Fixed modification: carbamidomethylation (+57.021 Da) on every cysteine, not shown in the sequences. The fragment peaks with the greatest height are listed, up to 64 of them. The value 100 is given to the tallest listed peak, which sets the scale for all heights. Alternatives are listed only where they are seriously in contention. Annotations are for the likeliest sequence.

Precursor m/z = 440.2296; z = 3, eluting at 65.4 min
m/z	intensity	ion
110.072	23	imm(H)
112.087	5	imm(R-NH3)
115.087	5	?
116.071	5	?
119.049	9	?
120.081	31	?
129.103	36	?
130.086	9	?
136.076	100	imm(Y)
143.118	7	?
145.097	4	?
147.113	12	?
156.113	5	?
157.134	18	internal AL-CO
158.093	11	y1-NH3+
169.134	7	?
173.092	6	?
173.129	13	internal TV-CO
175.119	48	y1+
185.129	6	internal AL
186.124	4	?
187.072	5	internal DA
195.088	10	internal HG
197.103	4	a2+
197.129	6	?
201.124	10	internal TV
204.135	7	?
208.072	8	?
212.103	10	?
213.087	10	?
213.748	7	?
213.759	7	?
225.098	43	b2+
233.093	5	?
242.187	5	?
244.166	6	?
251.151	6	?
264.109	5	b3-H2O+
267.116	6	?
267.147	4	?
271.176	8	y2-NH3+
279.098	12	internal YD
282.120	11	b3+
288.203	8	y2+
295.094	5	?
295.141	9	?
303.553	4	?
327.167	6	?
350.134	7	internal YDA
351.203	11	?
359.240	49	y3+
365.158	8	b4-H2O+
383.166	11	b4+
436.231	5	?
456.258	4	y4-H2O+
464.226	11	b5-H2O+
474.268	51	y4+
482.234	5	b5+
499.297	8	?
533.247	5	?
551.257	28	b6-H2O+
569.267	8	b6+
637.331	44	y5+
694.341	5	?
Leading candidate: SHGTVSIYDALR (confidence 0.50); or SHGTVSIYDAIR (confidence 0.50)
The sequence fits with Ile and with Leu.
Precursor neutral mass: 1317.667 Da

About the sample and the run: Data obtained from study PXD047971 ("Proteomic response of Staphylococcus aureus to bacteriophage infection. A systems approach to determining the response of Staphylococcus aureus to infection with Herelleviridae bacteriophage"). Sample from Staphylococcus aureus. The sample: strain: SA191REV (sequence type 239); material: cells; medium: LB. For digestion, trypsin was used. Spectra were acquired on Q Exactive HF.